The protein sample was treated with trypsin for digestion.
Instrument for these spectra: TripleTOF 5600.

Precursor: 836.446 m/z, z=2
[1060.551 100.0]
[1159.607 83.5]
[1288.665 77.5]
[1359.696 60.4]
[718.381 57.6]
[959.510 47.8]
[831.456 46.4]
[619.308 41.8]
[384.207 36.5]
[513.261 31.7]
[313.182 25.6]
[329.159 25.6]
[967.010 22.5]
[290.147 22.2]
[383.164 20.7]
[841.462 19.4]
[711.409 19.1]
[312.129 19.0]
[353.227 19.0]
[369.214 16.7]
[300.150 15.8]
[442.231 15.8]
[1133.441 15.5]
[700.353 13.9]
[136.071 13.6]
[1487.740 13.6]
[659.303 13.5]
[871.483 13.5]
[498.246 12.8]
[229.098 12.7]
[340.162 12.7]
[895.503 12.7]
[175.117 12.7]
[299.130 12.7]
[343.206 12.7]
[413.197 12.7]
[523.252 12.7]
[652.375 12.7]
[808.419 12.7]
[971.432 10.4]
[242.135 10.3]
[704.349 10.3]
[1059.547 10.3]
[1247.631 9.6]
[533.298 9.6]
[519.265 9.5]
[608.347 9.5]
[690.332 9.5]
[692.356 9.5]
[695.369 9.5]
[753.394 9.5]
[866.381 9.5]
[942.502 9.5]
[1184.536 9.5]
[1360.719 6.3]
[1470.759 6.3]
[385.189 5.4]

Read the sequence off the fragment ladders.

Precursor record: m/z 836.446 | charge 2+ | neutral mass 1670.877 Da.

From a start of water plus a proton (19.018), the y ions read from the C-terminal end:
y1 175.117: +156.099 = R
y2 290.147: +115.030 = D
y? 619.308: +329.161 = residues not identified by this step
y? 718.381: +99.073 = V
y? 831.456: +113.075 = L/I
y? 959.510: +128.054 = Q
y? 1060.551: +101.041 = T
y? 1159.607: +99.056 = V
y? 1288.665: +129.058 = E
y? 1359.696: +71.031 = A
y? 1487.740: +128.044 = Q
Spacing between the final y ion and MH+: 184.14 = residues not identified by this step

b series from the N-terminal end, starting value H+ (1.007):
b? 313.182: +312.175 = residues not identified by this step
b? 513.261: +200.079 = a gap, perhaps A + E, or C + P

That gives [gap 184.14]QAEVTQLV[gap 329.161]DR; these steps do not settle the rest. L = Leu or Ile.

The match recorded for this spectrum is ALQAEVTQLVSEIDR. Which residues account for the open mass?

- AL: calculated 184.121, observed 184.14
- SEI: calculated 329.159, observed 329.161
The peptide's calculated mass is 1670.884 Da.

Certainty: 99%
Fragment annotation:
  1060.55 y9
  1159.61 y10
  1288.67 y11
  1359.70 y12
  718.38 y6
  959.51 y8
  831.46 y7
  619.31 y5
  513.26 b5
  313.18 b3
  290.15 y2
  300.15 internal AEV
  700.35 y6-H2O
  1487.74 y13
  175.12 y1
  695.37 b7-H2O
  942.50 y8-NH3
  1470.76 y13-NH3